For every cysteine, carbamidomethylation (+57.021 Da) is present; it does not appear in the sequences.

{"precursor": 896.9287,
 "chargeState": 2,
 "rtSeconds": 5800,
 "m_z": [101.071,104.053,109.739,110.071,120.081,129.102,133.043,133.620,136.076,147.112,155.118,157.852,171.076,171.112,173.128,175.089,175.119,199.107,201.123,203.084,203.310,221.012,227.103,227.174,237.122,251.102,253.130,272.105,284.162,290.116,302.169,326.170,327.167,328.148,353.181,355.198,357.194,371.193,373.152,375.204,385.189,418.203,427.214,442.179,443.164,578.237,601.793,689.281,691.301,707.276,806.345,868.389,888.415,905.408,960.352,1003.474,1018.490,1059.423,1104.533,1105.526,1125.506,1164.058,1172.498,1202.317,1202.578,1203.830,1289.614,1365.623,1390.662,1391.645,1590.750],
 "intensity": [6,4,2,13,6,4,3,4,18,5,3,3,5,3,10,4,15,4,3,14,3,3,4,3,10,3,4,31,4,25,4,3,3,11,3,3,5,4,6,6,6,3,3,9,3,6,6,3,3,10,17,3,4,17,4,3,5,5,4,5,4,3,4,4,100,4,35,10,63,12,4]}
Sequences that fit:
1) MASITSPSLVVECGGER - 0.99
Modifications: only the fixed ones
Formula: C73H125N21O27S2
Calculated monoisotopic mass: 1791.8495 Da
Bonds covered: 13 of 16
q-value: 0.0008
Source protein: Myoferlin (MYOF, Q9NZM1)
Observed mass: 1791.843 Da
Cleavage: one end was not made by the enzyme
Residues whose order the peaks leave open: M1-A2, G14-E16
What each peak is: 104.053 immonium M, 133.043 immonium C(cam), 173.128 SI-CO internal, 175.089 a2, 175.119 y1, 201.123 SI internal, 203.084 b2, 272.105 b3-H2O, 284.162 SIT-H2O internal, 290.116 b3, 302.169 SIT internal, 385.189 b4-H2O, 418.203 y4, 578.237 y5, 601.793 y11²⁺, 707.276 y6, 806.345 y7, 888.415 precursor-NH3²⁺, 905.408 y8, 1018.490 y9, 1105.526 y10, 1202.578 y11, 1289.614 y12, 1390.662 y13

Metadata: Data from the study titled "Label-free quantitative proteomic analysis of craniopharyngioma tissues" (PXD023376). Sample source (organism): Homo sapiens. Label-free proteomic comparison of the two craniopharyngioma subtypes, adamantinomatous (ACP) and papillary (PCP), using frozen tumor tissue. Six ACP and six PCP tumors were each analysed by single-run LC-MS/MS to find subtype-associated protein changes. Recorded for this sample: material: tumor tissue; clinical group: papillary craniopharyngioma. Proteins were proteolysed with trypsin. The mass spectrometer used was Q Exactive Plus, with HCD as the fragmentation method.